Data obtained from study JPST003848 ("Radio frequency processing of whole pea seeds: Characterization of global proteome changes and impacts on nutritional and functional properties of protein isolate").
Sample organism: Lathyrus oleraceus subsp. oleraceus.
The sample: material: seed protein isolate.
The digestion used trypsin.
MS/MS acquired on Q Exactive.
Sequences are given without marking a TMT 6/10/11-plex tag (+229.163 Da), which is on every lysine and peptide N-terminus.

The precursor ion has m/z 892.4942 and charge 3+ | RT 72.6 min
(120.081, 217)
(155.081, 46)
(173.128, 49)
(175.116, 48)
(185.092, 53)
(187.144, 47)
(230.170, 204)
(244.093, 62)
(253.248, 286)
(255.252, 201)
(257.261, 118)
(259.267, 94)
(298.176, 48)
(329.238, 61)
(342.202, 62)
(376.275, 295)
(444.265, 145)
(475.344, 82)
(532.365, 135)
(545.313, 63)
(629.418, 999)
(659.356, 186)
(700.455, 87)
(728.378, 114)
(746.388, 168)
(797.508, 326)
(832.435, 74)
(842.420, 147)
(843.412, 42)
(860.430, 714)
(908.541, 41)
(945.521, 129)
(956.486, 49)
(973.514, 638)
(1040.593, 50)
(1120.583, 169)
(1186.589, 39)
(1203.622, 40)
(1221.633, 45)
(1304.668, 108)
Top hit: VDTNSNLFTTITVNEPAPGVK
Probability: 99%
Next best: none in contention
Chemical formula: C113[13C]8H197N27[15N]2O38; Taxon: Pisum sativum; Measured neutral mass: 2674.461 Da
Matched peaks:
immonium F	120.081
int. PG	155.081
cleaved tag	230.170
int. NE	244.093
b1	329.238
y1	376.275
b2	444.265
y2	475.344
y3	532.365
b3	545.313
y4	629.418
b4	659.356
y5	700.455
b5-18	728.378
b5	746.388
y6	797.508
a6	832.435
b6-18	842.420
b6-17	843.412
b6	860.430
a7	945.521
b7-17	956.486
b7	973.514
y8	1040.593
b8	1120.583
b9-18	1203.622
b9	1221.633
b10-18	1304.668